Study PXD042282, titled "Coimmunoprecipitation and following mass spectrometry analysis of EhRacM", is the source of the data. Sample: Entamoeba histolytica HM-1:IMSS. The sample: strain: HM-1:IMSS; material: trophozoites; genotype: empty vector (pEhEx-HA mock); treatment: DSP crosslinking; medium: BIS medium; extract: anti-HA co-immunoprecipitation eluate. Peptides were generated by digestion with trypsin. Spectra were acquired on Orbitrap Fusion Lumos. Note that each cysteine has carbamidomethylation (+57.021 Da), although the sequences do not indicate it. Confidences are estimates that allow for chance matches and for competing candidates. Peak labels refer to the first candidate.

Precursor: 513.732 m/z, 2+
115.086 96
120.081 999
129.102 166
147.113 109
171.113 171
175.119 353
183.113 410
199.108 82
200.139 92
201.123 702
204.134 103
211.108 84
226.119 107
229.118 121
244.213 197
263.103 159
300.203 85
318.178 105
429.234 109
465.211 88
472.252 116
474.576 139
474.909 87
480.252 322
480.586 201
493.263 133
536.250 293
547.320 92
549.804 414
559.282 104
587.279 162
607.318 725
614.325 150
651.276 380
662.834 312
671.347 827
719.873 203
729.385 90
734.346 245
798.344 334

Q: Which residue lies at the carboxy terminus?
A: It is lysine (K).

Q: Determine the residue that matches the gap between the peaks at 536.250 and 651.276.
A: The peaks are 115.026 apart, matching aspartate (D) with residue mass 115.027.

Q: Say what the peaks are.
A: y1 +K (147.11), y2 +G (204.13), y3 +N (318.18), y4 +M[+15.9949] (465.21), y5 +A (536.25), y6 +D (651.28), y7 +F (798.34), b2 +EV (229.12), y1-H2O (129.10), y5-CH4SO (472.25), y6-CH4SO (587.28), y7-CH4SO (734.35), b2-H2O (211.11), a2 (201.12), F immonium (120.08)

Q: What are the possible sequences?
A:
- EVFDAM[+15.9949]NGK - firm

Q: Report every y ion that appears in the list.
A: y1, y2, y3, y4, y5, y6 and y7.

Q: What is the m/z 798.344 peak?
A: The annotation at m/z 798.344 is y7, which stands for the last 7 residues (FDAMNGK), charge 1+.

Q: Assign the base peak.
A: m/z 120.081 represents F immonium, namely the immonium ion of phenylalanine.

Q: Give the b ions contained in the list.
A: b2.